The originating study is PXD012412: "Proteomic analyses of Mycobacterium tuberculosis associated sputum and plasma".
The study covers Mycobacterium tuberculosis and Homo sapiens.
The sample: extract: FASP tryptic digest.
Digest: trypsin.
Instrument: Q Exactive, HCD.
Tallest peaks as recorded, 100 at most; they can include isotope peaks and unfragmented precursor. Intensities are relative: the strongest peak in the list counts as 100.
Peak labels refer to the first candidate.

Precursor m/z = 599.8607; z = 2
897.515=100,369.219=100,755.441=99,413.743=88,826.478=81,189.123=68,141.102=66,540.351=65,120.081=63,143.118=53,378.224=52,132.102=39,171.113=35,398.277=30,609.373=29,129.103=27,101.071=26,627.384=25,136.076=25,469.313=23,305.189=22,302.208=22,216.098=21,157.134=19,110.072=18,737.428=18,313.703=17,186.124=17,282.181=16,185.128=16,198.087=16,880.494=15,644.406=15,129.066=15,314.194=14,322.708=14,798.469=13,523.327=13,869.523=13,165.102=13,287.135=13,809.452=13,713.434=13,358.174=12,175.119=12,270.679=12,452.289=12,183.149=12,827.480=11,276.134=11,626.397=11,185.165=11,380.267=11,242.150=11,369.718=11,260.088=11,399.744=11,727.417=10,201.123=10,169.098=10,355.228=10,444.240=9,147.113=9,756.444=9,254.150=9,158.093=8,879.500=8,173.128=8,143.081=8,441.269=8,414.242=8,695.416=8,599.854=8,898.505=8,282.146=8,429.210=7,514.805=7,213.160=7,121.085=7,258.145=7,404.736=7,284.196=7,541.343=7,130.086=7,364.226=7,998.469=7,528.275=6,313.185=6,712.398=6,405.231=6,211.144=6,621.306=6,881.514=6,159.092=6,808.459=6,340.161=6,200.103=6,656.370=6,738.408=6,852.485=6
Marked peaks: b9 897.515, b7-H2O++ 369.219, b7 755.441, b8++ 413.743, b8 826.478, y2 189.123, b5 540.351, b7++ 378.224, y1 132.102, y2-H2O 171.113, b3 398.277, b6-H2O 609.373, imm(Q) 101.071, b6 627.384, b4 469.313, b6-H2O++ 305.189, y3 302.208, internal SQ 216.098, internal AL-CO 157.134, b7-H2O 737.428, b1 186.124, b2-NH3 282.181, internal AL 185.128, internal SQ-H2O 198.087, b9-NH3 880.494, b6++ 314.194, b5-NH3 523.327, a9 869.523, internal ASQ 287.135, b8-NH3 809.452, internal AASQ 358.174, b4-NH3 452.289, b8 iso1 827.480, internal LV-CO 185.165, b3-H2O 380.267, internal VAA 242.150, b7-H2O++ iso1 369.718, b7 iso1 756.444, b9-H2O 879.500, internal AA 143.081, b8++ iso1 414.242, internal LV 213.160, b8-H2O++ 404.736, y3-H2O 284.196, internal AALG 313.185, y8-H2O 712.398, b8-NH3++ 405.231, internal QA 200.103, b7-NH3 738.408
Peptide candidates: {"(+57.02)-KLVAASQAALGL": "80%", "K(+57.02)LVAASQAALGL": "10%"}
Localization is not certain.
Source protein: Albumin (ALB, P02768); Measured neutral mass: 1197.707 Da